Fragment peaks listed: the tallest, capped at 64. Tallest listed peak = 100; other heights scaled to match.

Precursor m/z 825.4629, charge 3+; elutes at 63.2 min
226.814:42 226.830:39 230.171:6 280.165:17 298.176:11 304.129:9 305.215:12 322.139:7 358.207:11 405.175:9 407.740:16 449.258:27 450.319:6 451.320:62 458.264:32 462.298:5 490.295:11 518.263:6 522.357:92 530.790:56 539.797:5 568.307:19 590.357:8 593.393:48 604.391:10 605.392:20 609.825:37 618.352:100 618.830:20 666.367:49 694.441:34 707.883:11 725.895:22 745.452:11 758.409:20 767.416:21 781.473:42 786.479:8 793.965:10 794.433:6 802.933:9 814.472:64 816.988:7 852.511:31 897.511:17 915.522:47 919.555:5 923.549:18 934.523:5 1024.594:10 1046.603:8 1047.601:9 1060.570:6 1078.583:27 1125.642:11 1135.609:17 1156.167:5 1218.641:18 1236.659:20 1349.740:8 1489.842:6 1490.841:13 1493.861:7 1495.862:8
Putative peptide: [TMTpro]-GQQPVTYGTLTTAASTAAK[TMTpro]
Estimated confidence: confident
Other possibilities: n/a
Formula: C96[13C]14H182N24[15N]4O35; Explained intensity: 56%; Cleavages seen: 16 of 18; Source protein: N-methylhydantoinase B (hyuB, Q6MP11); Location: 34-52; Taxon: Bdellovibrio bacteriovorus; Observed mass: 2473.367 Da
Assigned peaks: {"b3": 618.352, "y2": 522.357, "b5": 814.472, "y1": 451.320, "y3": 593.393, "b6": 915.522, "y5": 781.473, "y4": 694.441, "y6": 852.511, "b7": 1078.583, "b9": 1236.659, "b9-H2O": 1218.641, "y7": 923.549, "internal PVT-H2O": 280.165, "b8": 1135.609, "b6-H2O": 897.511, "whole tag": 305.215, "b2": 490.295, "y9": 1125.642, "internal PVT": 298.176, "y8": 1024.594, "internal TYG-H2O": 304.129, "a5": 786.479, "a3": 590.357, "b10": 1349.740, "internal TYG": 322.139, "b7-H2O": 1060.570, "internal PVTYG": 518.263, "a2": 462.298}

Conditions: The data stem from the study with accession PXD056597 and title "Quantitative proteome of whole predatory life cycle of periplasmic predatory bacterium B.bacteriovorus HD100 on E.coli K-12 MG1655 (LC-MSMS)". Taxon: Bdellovibrio bacteriovorus HD100. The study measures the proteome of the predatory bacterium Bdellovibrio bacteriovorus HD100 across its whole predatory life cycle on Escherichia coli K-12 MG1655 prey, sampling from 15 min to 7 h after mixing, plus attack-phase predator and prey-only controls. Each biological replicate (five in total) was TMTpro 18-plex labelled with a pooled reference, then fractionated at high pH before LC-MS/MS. Peptides were produced with trypsin as the protease. Measured on Orbitrap Fusion Lumos.